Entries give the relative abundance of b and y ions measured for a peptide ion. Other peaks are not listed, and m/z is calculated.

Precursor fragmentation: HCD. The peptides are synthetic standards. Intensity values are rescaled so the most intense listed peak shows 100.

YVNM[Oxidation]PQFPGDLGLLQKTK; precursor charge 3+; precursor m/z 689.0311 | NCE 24
147.113 [2](y1)  248.160 [2](y2)  263.139 [19](b2)  376.255 [2](y3)  377.182 [17](b3)
394.255 [2](y7^2+)  450.797 [6](y8^2+)  504.314 [4](y4)  524.217 [21](b4)  585.348 [16](y11^2+)
617.398 [4](y5)  658.882 [8](y12^2+)  722.912 [2](y13^2+)  730.482 [2](y6)  749.329 [3](b6)
771.438 [100](y14^2+)  787.504 [7](y7)  844.956 [13](y15^2+)  896.397 [6](b7)  900.588 [3](y8)
901.977 [44](y16^2+)  951.511 [3](y17^2+)  1072.636 [1](y10)  1165.498 [2](b10)  1169.689 [8](y11)
1316.757 [2](y12)

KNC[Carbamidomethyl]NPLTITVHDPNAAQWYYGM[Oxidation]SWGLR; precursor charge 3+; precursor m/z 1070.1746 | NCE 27
175.119 [46](y1)  243.145 [8](b2)  345.224 [15](y3)  517.219 [15](b4)  618.336 [8](y5)
639.835 [15](b11^2+)  697.348 [100](b12^2+)  727.356 [23](b6)  802.896 [15](b14^2+)  822.393 [31](y7)
828.403 [15](b7)  838.415 [23](b15^2+)  873.933 [23](b16^2+)  908.417 [31](y15^2+)  937.963 [38](b17^2+)
941.487 [15](b8)  985.456 [46](y8)  1031.002 [23](b18^2+)  1034.460 [15](y17^2+)  1042.535 [38](b9)
1112.534 [15](b19^2+)  1134.518 [23](y19^2+)  1141.603 [38](b10)  1148.519 [46](y9)  1241.584 [15](y21^2+)
1278.662 [8](b11)  1334.599 [38](y10)  1346.652 [31](y23^2+)  1393.689 [23](b12)  1462.657 [15](y11)
1483.689 [8](y25^2+)  1533.694 [15](y12)  1815.827 [23](y15)

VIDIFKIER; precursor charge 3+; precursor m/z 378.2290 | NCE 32
175.119 [37](y1)  273.174 [4](y4^2+)  304.162 [15](y2)  346.708 [18](y5^2+)  403.250 [9](y6^2+)
417.246 [52](y3)  460.764 [24](y7^2+)  517.306 [6](y8^2+)  545.341 [63](y4)  692.409 [100](y5)
805.493 [14](y6)  920.520 [24](y7)

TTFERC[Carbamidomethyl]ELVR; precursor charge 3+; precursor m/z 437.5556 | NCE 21
203.103 [13](b2)  387.271 [1](y3)  416.727 [3](y6^2+)  481.248 [9](y7^2+)  554.782 [100](y8^2+)
605.306 [20](y9^2+)

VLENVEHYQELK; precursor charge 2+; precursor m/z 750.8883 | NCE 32
147.113 [52](y1)  213.160 [100](b2)  260.197 [65](y2)  342.202 [22](b3)  389.239 [18](y3)
409.214 [7](y6^2+)  456.245 [27](b4)  517.298 [21](y4)  523.269 [7](y8^2+)  555.314 [13](b5)
556.772 [2](b9^2+)  580.291 [34](y9^2+)  621.293 [7](b10^2+)  644.812 [50](y10^2+)  680.361 [61](y5)
684.356 [7](b6)  701.354 [61](y11^2+)  817.420 [71](y6)  821.415 [16](b7)  946.463 [90](y7)
984.479 [20](b8)  1045.531 [33](y8)  1112.537 [14](b9)  1159.574 [50](y9)  1241.580 [33](b10)
1288.617 [66](y10)  1354.664 [12](b11)  1401.701 [7](y11)

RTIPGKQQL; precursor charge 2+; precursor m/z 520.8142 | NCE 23
260.160 [27](y2)  371.240 [100](b3)  388.219 [14](y3)  391.238 [17](b7^2+)  455.267 [54](b8^2+)
525.314 [9](b5)  653.409 [48](b6)  670.388 [63](y6)  781.468 [61](b7)